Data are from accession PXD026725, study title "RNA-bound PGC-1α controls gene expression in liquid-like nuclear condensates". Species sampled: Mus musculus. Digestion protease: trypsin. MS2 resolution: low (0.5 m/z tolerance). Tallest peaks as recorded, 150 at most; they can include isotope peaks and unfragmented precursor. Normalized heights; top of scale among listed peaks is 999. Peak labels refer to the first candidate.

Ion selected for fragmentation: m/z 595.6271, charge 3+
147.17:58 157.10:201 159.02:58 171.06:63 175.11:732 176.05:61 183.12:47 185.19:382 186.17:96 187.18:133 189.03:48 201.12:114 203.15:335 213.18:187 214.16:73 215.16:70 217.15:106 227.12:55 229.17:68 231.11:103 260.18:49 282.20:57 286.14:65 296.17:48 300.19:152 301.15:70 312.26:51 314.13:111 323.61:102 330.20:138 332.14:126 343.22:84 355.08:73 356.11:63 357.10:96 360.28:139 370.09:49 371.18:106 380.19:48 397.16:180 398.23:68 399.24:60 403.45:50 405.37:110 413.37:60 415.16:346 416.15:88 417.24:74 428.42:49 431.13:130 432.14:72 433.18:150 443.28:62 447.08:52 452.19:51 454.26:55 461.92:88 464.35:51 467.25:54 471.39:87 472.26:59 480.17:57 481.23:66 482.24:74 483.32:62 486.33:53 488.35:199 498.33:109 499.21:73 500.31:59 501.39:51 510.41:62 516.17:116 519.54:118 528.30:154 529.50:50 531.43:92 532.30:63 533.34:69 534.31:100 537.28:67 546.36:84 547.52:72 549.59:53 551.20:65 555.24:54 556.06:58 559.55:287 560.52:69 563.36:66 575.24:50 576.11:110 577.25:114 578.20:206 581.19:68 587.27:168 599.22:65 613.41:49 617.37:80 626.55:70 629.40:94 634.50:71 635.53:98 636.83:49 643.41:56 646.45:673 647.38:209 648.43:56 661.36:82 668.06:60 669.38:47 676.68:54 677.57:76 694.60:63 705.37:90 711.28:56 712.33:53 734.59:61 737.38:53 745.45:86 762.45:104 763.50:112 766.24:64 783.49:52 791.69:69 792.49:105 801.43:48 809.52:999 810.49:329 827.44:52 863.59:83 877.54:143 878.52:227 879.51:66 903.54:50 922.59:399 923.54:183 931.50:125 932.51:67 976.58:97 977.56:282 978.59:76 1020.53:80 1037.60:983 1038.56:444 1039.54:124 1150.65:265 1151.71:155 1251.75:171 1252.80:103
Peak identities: {"175.11": "y1 +R", "360.28": "y3 +GK", "488.35": "y4 +Q", "646.45": "y6 +SA", "809.52": "y7 +Y", "922.59": "y8 +I", "461.92": "y8++", "1037.60": "y9 +D", "519.54": "y9++", "1150.65": "y10 +I", "576.11": "y10++", "1251.75": "y11 +T", "626.55": "y11++", "734.59": "y13++ +DT", "203.15": "b2 +TT", "433.18": "b4 +DD", "534.31": "b5 +T", "976.58": "b9", "629.40": "y6-NH3", "185.19": "b2-H2O", "300.19": "b3-H2O", "415.16": "b4-H2O", "617.37": "b6-H2O or y11-H2O++", "416.15": "b4-H2O isotope", "647.38": "y6 isotope", "810.49": "y7 isotope", "923.54": "y8 isotope", "1038.56": "y9 isotope", "1151.71": "y10 isotope", "1252.80": "y11 isotope"}
Ranked matches:
1. TTDDTTIDIYSAQGKR 0.99
Modifications: none | Formula: C74H121N21O30 | Calculated monoisotopic mass: 1783.8588 Da | Precursor mass error: +0.4 ppm | Backbone bonds with an ion: 12 of 15 | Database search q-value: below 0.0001 | Organism: Mus musculus